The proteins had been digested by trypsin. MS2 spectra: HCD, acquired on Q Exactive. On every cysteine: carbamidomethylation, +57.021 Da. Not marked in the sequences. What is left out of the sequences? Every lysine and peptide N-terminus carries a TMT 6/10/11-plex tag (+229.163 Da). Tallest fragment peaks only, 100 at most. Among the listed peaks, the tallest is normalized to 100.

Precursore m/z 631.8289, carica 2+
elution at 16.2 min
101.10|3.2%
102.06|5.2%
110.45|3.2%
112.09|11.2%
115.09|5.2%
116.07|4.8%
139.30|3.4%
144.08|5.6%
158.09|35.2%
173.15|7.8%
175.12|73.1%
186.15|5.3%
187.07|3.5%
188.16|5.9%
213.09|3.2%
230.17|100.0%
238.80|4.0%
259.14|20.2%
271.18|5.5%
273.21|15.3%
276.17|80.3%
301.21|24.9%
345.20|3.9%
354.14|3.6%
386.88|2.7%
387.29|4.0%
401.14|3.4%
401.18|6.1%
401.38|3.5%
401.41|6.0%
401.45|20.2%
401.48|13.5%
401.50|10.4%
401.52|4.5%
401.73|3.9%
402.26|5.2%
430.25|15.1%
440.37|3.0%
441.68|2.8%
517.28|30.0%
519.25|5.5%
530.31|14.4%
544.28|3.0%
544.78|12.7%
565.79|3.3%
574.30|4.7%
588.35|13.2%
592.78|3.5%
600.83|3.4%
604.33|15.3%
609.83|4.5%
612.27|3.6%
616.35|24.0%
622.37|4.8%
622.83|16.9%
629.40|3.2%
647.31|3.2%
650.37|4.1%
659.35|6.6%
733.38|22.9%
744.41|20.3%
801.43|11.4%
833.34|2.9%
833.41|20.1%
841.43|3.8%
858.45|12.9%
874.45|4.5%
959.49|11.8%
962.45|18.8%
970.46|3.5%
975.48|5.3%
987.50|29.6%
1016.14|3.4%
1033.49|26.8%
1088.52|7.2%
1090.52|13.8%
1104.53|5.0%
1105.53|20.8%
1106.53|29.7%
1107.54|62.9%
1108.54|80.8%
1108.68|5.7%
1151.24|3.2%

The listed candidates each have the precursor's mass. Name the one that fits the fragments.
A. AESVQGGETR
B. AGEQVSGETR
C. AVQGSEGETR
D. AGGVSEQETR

Answer: A
Number of matched b and y ions: 14 for A, 8 for B, 8 for C and 7 for D.

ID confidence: 99%
Peak annotations: 102.06 = immonium E, 112.09 = immonium R-NH3, 158.09 = y1-NH3+, 175.12 = y1+, 187.07 = int(GE), 230.17 = tag ion, 259.14 = y2-NH3+, 273.21 = a1+, 276.17 = y2+, 301.21 = b1+, 402.26 = a2+, 430.25 = b2+, 517.28 = b3+, 519.25 = y5+, 588.35 = a4+, 616.35 = b4+, 622.83 = prec-H2O++, 647.31 = y6+, 744.41 = b5+, 801.43 = b6+, 833.41 = y8+, 841.43 = b7-NH3+, 858.45 = b7+, 959.49 = a8+, 962.45 = y9+, 970.46 = b8-NH3+, 987.50 = b8+